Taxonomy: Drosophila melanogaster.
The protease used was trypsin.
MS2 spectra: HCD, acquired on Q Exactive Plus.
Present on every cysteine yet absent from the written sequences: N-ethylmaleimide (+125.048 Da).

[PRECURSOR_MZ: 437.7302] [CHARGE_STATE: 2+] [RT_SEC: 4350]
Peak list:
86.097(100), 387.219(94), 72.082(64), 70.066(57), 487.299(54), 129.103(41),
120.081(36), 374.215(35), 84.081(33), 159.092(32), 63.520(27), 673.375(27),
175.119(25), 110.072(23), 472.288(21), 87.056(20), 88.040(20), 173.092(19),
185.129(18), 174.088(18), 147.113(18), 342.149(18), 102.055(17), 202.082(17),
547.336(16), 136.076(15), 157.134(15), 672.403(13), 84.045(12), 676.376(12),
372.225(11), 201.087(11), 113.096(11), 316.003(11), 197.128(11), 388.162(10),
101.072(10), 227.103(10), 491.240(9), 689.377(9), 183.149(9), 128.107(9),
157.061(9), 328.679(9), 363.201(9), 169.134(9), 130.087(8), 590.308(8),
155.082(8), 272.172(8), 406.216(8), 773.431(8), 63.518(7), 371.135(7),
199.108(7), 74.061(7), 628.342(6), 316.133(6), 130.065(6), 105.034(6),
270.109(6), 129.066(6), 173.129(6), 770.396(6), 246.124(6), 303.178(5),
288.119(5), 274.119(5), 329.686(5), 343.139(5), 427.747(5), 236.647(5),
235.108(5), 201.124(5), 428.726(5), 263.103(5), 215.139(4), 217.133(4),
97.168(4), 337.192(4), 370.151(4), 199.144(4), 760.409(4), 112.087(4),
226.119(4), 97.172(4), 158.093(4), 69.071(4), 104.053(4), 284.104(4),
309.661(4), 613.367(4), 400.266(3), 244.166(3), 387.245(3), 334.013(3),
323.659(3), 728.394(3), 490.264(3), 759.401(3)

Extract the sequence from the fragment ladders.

Precursor neutral mass is 873.446 Da (m/z 437.7302, charge state 2+).

Reading from the C-terminal end, the y series starts at water plus a proton (19.018):
y1 175.119: +156.101 = R
y2 303.178: +128.059 = Q
y3 374.215: +71.037 = A
y4 487.299: +113.084 = L/I
y5 673.375: +186.076 = W
y6 760.409: +87.034 = S
Difference between MH+ and the last y ion: 114.04 = N

b ladder as read from the N-terminus, with a proton (1.007) as the base:
b2 202.082: +201.075 = a mass that would fit N + S
b3 388.162: +186.080 = W

Record: peptide NSWLAQR, matched; mass 873.446 Da, calculated. These steps cannot tell L from I.

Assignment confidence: firm
Peaks accounted for: Q-NH3 immonium (84.045), L/I immonium (86.097), a1 (87.056), Q immonium (101.072), R-NH3 immonium (112.087), y1-NH3 (158.093), W immonium (159.092), a2 (174.088), y1 (175.119), b2 (202.082), y2 (303.178), y5-NH3(2+) (328.679), y5(2+) (337.192), b3-H2O (370.151), b3-NH3 (371.135), y3 (374.215), b3 (388.162), prec-H2O(2+) (428.726), y4 (487.299), y5 (673.375), y6 (760.409)